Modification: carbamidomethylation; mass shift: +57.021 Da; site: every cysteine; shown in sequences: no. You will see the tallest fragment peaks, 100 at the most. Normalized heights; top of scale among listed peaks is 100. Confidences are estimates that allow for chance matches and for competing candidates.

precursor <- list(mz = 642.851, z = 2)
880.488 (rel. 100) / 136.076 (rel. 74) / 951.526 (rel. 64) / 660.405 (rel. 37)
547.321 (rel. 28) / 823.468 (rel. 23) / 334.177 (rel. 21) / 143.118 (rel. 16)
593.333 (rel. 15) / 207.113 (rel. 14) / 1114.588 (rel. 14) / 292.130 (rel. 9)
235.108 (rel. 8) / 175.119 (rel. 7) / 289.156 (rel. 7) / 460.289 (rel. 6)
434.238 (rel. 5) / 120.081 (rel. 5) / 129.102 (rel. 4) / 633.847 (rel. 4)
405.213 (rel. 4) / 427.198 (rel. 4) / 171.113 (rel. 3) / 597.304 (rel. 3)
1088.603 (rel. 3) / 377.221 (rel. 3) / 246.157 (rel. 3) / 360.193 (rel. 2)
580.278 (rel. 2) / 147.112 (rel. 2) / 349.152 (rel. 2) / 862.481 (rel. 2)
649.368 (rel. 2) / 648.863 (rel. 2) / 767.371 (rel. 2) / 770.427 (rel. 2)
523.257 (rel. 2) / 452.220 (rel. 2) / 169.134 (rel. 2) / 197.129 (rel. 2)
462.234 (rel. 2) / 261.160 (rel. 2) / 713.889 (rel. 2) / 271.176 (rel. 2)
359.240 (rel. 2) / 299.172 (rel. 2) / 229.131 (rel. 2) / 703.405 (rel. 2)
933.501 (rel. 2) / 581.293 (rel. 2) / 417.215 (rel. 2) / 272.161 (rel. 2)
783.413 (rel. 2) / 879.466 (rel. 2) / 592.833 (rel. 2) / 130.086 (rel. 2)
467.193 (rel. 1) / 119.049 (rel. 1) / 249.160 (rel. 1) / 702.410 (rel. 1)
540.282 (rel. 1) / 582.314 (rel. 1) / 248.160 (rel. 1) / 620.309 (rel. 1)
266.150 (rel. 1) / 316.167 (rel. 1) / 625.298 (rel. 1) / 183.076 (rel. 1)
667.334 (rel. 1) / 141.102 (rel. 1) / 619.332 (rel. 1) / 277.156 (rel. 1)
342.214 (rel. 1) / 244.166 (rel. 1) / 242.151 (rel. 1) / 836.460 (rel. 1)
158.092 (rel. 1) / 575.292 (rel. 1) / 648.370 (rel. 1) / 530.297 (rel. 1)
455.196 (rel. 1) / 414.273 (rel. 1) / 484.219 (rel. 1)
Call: GLYAGYLSTLAR (99%)
Calculated monoisotopic mass: 1283.6874 Da | Intensity explained: 81% | Backbone bonds with an ion: 10 of 11 | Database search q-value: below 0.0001 | From protein: Uncharacterized protein (KIW84_055675, A0A9D4X133)
Annotation: 880.49: y8, 136.08: imm. Y, 951.53: y9, 660.41: y6, 547.32: y5, 823.47: y7, 334.18: b3, 143.12: a2, 207.11: int. YA-CO, 1114.59: y10, 292.13: int. YAG, 235.11: int. YA, 175.12: y1, 460.29: y4, 434.24: a5, 633.85: prec-H2O²⁺, 405.21: b4, 171.11: b2, 597.30: a6, 377.22: a4, 246.16: y2, 862.48: y8-H2O, 462.23: b5, 359.24: y3, 229.13: y2-NH3, 249.16: int. LY-CO, 316.17: b3-H2O, 625.30: b6, 277.16: int. LY, 342.21: y3-NH3, 158.09: y1-NH3, 530.30: y5-NH3, 455.20: int. YAGY

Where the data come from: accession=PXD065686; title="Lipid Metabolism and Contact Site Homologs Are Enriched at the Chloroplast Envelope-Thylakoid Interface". Sample from Lathyrus oleraceus. The sample: material: chloroplast membrane fraction; extract: sucrose gradient membrane fraction, in-gel tryptic digest. Proteolysis was carried out with trypsin. Mass spectrometer used: Orbitrap Eclipse.